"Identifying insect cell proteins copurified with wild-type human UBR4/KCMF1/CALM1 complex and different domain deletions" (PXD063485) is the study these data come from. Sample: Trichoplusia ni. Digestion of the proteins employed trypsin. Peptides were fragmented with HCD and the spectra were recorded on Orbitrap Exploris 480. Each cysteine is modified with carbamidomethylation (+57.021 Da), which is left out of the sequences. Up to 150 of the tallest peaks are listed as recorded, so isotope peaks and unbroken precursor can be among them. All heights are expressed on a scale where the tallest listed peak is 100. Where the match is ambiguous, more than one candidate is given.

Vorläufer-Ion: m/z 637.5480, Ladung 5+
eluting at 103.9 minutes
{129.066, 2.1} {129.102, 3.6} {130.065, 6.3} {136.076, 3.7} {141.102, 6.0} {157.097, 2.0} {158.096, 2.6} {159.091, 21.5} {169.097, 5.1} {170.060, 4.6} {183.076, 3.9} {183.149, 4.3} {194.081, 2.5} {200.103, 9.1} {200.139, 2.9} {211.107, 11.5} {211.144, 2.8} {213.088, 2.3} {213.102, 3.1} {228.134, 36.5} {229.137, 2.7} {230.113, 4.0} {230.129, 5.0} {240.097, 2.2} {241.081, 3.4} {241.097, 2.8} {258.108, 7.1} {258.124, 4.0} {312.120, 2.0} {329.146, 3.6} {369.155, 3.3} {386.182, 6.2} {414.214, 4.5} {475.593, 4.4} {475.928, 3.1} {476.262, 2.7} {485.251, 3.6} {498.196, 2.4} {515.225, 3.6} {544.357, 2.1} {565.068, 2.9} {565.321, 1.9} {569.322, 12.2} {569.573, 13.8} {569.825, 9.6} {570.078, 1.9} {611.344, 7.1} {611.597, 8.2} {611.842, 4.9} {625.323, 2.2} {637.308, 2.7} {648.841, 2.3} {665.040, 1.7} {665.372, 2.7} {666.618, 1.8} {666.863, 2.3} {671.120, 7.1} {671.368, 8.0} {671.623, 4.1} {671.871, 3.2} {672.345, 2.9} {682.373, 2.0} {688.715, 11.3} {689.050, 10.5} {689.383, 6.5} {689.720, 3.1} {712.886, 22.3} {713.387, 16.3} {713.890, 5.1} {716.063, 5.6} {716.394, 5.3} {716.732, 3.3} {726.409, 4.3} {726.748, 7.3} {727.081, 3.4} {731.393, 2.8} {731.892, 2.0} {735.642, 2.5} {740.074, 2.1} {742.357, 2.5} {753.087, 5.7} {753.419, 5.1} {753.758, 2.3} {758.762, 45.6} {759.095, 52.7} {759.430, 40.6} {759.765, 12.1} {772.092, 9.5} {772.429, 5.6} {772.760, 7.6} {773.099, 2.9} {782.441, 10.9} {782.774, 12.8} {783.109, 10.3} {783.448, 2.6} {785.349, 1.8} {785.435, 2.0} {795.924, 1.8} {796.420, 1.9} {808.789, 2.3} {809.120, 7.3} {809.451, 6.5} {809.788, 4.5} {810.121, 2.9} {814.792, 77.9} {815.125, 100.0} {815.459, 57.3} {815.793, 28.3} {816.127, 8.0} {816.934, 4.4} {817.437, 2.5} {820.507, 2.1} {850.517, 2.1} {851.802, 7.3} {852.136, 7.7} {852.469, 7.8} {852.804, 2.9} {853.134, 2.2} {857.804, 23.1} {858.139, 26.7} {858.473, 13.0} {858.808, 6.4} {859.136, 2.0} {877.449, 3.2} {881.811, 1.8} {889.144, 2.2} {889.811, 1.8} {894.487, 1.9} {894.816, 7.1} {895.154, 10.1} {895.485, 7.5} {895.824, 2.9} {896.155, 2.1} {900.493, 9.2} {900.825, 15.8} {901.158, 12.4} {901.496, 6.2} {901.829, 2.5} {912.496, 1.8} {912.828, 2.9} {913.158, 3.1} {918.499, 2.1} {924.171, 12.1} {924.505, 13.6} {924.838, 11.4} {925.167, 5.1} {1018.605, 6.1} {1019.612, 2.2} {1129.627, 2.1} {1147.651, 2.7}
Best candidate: VQWAQEPAPIAIARLDGRDFEYLIRQK
How sure: 0.99
Monoisotopic mass: 3182.6989 Da | Precursor error: +1.5 ppm | Intensity explained: 71% | Bonds covered: 13 of 26 | Organism: Trichoplusia ni | Measured neutral mass: 3182.704 Da
Annotation: 129.102 is y1-H2O, 136.076 is immonium Y, 141.102 is int(PA-CO), 159.091 is immonium W, 169.097 is int(PA), 183.149 is int(PI-CO), 200.103 is int(AQ), 200.139 is a2, 211.107 is b2-NH3, 211.144 is int(PI), 228.134 is b2, 229.137 is b2 13C, 230.113 is int(QE-CO), 230.129 is int(WA-CO), 240.097 is int(QE-H2O), 258.108 is int(QE), 258.124 is int(WA), 329.146 is int(AQE), 386.182 is int(QWA), 414.214 is b3, 475.593 is y11³⁺, 475.928 is y11³⁺ 13C, 476.262 is y11³⁺ 13C2, 485.251 is b4, 515.225 is int(WAQE), 544.357 is y4, 665.040 is y16³⁺, 665.372 is y16³⁺ 13C, 688.715 is y17³⁺, 689.050 is y17³⁺ 13C, 689.383 is y17³⁺ 13C2, 689.720 is y17³⁺ 13C3, 712.886 is y11²⁺, 713.387 is y11²⁺ 13C, 713.890 is y11²⁺ 13C2, 726.409 is y18³⁺, 726.748 is y18³⁺ 13C, 727.081 is y18³⁺ 13C2, 742.357 is b6, 758.762 is y19³⁺, 759.095 is y19³⁺ 13C, 759.430 is y19³⁺ 13C2, 759.765 is y19³⁺ 13C3, 782.441 is y20³⁺, 782.774 is y20³⁺ 13C, 783.109 is y20³⁺ 13C2, 783.448 is y20³⁺ 13C3, 814.792 is y21³⁺, 815.125 is y21³⁺ 13C, 815.459 is y21³⁺ 13C2, 815.793 is y21³⁺ 13C3, 820.507 is y6, 857.804 is y22³⁺, 858.139 is y22³⁺ 13C, 858.473 is y22³⁺ 13C2, 858.808 is y22³⁺ 13C3, 900.493 is y23³⁺, 900.825 is y23³⁺ 13C, 901.158 is y23³⁺ 13C2, 901.496 is y23³⁺ 13C3, 924.171 is y24³⁺, 924.505 is y24³⁺ 13C, 924.838 is y24³⁺ 13C2, 925.167 is y24³⁺ 13C3